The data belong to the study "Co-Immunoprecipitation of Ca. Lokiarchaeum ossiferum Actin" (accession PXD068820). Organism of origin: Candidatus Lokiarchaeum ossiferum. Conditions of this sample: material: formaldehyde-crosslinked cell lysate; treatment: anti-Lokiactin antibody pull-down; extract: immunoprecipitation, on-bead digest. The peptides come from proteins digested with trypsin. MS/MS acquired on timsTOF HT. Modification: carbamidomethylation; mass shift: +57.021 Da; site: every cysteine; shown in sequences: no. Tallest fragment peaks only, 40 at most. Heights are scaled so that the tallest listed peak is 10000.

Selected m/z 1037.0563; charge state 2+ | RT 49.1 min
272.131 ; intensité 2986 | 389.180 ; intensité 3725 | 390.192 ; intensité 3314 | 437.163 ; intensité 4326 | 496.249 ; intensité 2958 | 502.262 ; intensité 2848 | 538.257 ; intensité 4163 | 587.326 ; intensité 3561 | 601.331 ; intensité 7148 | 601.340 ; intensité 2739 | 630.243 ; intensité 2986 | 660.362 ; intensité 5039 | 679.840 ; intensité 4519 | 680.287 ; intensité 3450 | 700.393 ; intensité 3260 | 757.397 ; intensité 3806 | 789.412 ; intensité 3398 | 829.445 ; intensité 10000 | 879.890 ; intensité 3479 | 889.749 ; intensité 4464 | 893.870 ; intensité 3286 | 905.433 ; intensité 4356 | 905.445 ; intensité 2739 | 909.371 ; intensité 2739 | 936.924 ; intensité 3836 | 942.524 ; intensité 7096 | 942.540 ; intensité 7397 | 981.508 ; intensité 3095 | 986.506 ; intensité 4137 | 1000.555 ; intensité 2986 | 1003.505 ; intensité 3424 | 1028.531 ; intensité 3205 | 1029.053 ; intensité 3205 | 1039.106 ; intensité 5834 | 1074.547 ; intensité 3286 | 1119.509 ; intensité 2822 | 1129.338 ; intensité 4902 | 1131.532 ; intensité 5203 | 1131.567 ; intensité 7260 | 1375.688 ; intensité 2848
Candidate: IPYQVVELGAVDEGGGGTIAK [fairly high]
Mods: none
Chemical formula: C92H149N23O31
Monoisotopic mass: 2072.0790 Da
Error: +9.2 ppm
Intensity explained: 36%
Backbone bonds with an ion: 9 of 20
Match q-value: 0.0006
Stretches of unproven order: I1-Q4, V11-D12, G14-K21
Fragment ions:
y8 660.362
y9 789.412
y11 1003.505
y12 1074.547
y13 1131.567
b4 502.262
b5 601.331
b6 700.393
b7 829.445
b8 942.524
parent-NH3 2+ 1028.531
int. PYQ 389.180